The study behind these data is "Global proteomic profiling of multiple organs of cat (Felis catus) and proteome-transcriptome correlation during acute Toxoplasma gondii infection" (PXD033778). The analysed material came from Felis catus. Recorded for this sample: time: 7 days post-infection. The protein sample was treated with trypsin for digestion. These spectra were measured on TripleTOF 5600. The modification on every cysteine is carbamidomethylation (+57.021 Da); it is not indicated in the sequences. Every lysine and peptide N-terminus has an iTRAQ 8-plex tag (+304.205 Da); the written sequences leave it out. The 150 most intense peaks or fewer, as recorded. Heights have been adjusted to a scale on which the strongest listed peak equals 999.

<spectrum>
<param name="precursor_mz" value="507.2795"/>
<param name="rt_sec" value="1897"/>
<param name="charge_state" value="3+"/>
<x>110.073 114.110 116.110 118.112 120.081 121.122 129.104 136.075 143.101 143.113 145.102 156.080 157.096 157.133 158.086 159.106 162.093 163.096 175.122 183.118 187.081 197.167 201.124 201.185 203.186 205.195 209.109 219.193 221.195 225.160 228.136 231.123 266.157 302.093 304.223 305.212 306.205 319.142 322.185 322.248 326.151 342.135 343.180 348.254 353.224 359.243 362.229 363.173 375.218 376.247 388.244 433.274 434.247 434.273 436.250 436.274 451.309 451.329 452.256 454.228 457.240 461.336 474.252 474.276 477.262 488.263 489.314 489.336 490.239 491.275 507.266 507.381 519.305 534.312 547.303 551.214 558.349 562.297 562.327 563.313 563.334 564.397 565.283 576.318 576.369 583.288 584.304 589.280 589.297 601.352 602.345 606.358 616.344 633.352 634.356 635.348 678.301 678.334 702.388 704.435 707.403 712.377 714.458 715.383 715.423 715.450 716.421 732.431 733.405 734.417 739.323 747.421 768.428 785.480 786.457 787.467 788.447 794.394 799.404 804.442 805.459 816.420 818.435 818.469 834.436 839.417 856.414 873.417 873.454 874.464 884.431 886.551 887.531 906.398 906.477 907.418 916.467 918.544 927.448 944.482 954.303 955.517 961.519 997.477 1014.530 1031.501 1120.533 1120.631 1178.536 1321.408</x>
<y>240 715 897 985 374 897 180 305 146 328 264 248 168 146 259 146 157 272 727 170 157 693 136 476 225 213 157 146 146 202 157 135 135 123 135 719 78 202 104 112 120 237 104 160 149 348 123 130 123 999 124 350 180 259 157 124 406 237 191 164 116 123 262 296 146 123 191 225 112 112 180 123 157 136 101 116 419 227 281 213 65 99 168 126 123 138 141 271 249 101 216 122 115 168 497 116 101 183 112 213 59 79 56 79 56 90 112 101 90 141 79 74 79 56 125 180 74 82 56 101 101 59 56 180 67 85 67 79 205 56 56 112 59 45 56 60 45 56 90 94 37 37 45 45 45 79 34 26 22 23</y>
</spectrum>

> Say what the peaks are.
175.122 y1; 359.243 y3; 474.276 y4; 589.297 y5; 702.388 y6; 816.420 y7; 873.454 y8; 944.482 y9; 1031.501 y10; 376.247 b1; 489.336 b2; 576.369 b3; 704.435 b5; 818.469 b6; 457.240 y4-NH3; 343.180 y6-NH3^2; 799.404 y7-NH3; 856.414 y8-NH3; 927.448 y9-NH3; 558.349 b3-H2O; 348.254 a1; 461.336 a2; 114.110 reporter; 116.110 reporter; 118.112 reporter; 121.122 reporter; 874.464 y8+i

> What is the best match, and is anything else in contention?
ALSAGNIDDALR (confidence 99%)

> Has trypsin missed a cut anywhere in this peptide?
No.

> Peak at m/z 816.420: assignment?
Peak at m/z 816.420, assigned y7: the last 7 residues (NIDDALR), charge 1+.